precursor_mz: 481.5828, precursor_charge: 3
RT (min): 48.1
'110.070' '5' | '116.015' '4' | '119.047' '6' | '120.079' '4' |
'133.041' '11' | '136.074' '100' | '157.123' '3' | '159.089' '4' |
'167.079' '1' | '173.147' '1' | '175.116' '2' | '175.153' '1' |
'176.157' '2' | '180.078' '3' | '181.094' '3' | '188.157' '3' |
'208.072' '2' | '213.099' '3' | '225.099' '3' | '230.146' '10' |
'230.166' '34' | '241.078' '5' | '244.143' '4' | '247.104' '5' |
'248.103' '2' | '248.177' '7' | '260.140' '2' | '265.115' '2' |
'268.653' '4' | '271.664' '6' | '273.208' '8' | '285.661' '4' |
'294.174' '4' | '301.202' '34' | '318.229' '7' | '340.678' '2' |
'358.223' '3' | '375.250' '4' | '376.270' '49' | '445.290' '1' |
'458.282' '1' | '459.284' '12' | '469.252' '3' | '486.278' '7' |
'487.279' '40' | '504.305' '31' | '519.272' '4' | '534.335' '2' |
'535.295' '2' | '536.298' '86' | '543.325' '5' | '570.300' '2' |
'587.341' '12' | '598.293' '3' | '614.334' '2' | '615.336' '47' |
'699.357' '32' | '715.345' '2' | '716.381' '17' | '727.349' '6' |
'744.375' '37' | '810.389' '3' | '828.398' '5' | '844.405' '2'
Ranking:
* [TMT6plex]-AWQEYC[Carbamidomethyl]K[TMT6plex] (very high)
Elemental formula: C60[13C]8H101N13[15N]2O17S; Error: -11.3 ppm; Backbone bonds with an ion: 6 of 6; Species: Mus musculus; Measured neutral mass: 1441.727 Da
Ion assignments:
imm. Y	136.074
y2	536.298
y1	376.270
b3	615.336
b2	487.279
b4	744.375
tag ion	230.166
b1	301.202
y3	699.357
a4	716.381
a3	587.341
a2	459.284
imm. C(cam)	133.041
a1	273.208
b4-NH3	727.349
y4	828.398
y2²⁺	268.653
imm. W	159.089
y2-NH3	519.272
y4-H2O	810.389
y2-NH3²⁺	260.140

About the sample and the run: Source organism: Mus musculus. The sample: run type: fraction series; material: striatum; mixed conditions: vehicle + L-dopa and sitagliptin + L-dopa; fraction: fraction 01. The enzyme used for digestion was trypsin. Acquired on Orbitrap Exploris 240 with HCD.